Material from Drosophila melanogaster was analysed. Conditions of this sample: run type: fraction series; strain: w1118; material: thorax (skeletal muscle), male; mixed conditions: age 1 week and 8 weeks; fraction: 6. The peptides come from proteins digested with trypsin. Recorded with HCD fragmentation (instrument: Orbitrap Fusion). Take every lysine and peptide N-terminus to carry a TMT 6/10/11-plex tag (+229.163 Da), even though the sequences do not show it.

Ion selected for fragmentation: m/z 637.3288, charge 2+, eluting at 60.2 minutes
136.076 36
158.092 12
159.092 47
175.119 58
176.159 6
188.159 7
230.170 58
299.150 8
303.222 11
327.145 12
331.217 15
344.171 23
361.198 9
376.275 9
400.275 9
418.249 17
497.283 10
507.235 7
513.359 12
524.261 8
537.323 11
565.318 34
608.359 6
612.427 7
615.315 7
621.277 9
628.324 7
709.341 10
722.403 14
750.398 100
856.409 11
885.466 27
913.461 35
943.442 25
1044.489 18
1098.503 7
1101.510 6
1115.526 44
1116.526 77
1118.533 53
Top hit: TSFANYWR
Confidence: 99%
Modified residues: only the fixed ones
Formula: C57[13C]4H85N14[15N]O15
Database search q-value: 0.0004
From protein: RH02475p (Dmel\CG9394, Q9W2L6)
Position in protein: 332-339
Stretches of unproven order: A4-N5
Annotated peaks: imm(Y) at 136.076, y1-NH3 at 158.092, imm(W) at 159.092, y1 at 175.119, cleaved tag at 230.170, a1 at 303.222, b1 at 331.217, y2-NH3 at 344.171, y2 at 361.198, b2 at 418.249, y3-NH3 at 507.235, y3 at 524.261, a3 at 537.323, b3 at 565.318, y4-NH3 at 621.277, prec-H2O++ at 628.324, y5 at 709.341, a5 at 722.403, b5 at 750.398, y6 at 856.409, a6 at 885.466, b6 at 913.461, y7 at 943.442